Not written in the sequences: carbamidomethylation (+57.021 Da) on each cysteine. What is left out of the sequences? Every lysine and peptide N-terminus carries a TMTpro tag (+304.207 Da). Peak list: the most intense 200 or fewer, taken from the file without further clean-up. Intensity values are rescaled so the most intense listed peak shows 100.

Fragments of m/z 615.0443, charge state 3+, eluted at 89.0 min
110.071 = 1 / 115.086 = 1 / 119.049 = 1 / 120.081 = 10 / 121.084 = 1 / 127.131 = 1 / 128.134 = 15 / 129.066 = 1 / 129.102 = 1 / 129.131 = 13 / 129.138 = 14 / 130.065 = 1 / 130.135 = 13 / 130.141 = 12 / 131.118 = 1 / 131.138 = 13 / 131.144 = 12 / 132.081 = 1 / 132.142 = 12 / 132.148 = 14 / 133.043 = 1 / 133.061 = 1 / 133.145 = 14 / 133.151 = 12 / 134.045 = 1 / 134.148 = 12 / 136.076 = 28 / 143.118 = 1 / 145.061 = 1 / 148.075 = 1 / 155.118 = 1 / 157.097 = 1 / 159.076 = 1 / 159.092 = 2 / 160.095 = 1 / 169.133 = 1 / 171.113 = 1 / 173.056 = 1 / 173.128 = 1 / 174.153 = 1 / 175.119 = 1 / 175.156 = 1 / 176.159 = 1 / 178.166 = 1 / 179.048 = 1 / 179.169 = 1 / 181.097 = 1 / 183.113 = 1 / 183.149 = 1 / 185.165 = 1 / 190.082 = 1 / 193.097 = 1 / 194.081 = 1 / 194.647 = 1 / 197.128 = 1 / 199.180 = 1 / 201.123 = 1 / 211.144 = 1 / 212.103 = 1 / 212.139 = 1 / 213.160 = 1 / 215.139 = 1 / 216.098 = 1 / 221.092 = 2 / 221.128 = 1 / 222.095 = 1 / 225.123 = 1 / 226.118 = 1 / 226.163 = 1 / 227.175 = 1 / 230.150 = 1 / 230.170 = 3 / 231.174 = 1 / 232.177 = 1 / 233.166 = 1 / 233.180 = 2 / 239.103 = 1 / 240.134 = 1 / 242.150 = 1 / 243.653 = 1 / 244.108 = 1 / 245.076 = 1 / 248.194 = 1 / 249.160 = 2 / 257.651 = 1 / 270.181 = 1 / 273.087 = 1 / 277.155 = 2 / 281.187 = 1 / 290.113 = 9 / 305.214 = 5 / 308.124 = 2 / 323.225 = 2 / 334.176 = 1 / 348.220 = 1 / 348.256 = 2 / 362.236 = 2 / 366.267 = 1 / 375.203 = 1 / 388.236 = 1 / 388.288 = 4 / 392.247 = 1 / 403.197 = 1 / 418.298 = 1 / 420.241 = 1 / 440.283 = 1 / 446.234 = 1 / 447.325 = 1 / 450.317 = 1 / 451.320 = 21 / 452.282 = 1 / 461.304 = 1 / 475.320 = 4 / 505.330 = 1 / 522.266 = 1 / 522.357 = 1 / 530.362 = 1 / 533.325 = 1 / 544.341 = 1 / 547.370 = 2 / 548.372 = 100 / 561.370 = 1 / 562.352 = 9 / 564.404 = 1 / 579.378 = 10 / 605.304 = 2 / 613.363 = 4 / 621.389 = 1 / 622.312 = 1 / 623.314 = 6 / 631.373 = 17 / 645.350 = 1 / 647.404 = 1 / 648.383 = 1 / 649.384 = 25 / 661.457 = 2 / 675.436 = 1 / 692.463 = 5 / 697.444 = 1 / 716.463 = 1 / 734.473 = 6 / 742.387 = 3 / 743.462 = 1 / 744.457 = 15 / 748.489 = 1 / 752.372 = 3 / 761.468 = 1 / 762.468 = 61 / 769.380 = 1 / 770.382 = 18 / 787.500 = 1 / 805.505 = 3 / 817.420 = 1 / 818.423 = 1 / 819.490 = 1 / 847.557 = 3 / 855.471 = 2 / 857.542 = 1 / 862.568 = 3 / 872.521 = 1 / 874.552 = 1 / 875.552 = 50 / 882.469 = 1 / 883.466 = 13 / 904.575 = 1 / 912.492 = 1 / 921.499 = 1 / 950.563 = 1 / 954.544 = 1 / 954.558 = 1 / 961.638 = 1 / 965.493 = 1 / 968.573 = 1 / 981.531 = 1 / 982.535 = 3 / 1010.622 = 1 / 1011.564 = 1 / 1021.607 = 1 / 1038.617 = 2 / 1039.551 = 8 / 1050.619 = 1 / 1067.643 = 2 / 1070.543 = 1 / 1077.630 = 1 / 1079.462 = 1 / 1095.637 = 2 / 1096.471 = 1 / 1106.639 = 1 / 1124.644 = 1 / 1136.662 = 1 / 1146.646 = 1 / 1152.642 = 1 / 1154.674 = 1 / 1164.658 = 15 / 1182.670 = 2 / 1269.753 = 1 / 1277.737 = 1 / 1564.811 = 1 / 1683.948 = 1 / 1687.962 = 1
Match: GLSSLLYGSIPK [0.99]
Modified residues: only the fixed ones | Formula: C73[13C]14H145N15[15N]4O23 | Error: -0.1 ppm | Share of listed intensity explained: 78% | Cleavages seen: 11 of 11 | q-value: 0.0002 | Organism: Rattus norvegicus | Residues the ladder does not order: none
Annotation: 451.320 = y1 | 226.163 = y1^2 | 548.372 = y2 | 661.457 = y3 | 748.489 = y4 | 805.505 = y5 | 968.573 = y6 | 362.236 = b1 | 475.320 = b2 | 562.352 = b3 | 649.384 = b4 | 762.468 = b5 | 875.552 = b6 | 1038.617 = b7 | 1095.637 = b8 | 1182.670 = b9 | 530.362 = y2-H2O | 787.500 = y5-H2O | 950.563 = y6-H2O | 544.341 = b3-H2O | 631.373 = b4-H2O | 744.457 = b5-H2O | 857.542 = b6-H2O | 1077.630 = b8-H2O | 1164.658 = b9-H2O | 1277.737 = b10-H2O | 447.325 = a2 | 621.389 = a4 | 734.473 = a5 | 847.557 = a6 | 1010.622 = a7 | 1067.643 = a8 | 1154.674 = a9 | 145.061 = int(GS) | 173.128 = int(LS-CO) | 183.113 = int(LS-H2O) | 183.149 = int(IP-CO) | 193.097 = int(YG-CO) | 199.180 = int(LL-CO) | 201.123 = int(LS) | 211.144 = int(IP) | 221.092 = int(YG) | 227.175 = int(LL) | 249.160 = int(LY-CO) | 277.155 = int(LY) | 290.113 = int(YGS-H2O) | 308.124 = int(YGS) | 334.176 = int(LYG) | 136.076 = imm. Y | 305.214 = intact tag | 127.131 = reporter | 128.134 = reporter | 129.131 = reporter | 129.138 = reporter | 130.135 = reporter | 130.141 = reporter | 131.138 = reporter | 131.144 = reporter | 132.142 = reporter | 132.148 = reporter | 133.145 = reporter | 133.151 = reporter | 134.148 = reporter | 222.095 = int(YG)+i

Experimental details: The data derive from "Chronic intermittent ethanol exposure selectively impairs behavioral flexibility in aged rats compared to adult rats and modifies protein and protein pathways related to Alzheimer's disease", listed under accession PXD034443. Sample origin: Rattus norvegicus. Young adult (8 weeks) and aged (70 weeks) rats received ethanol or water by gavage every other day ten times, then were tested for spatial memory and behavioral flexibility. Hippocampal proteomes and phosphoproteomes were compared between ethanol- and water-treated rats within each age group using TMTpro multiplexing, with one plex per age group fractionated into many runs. The digest was prepared with trypsin. MS instrument: Q Exactive HF.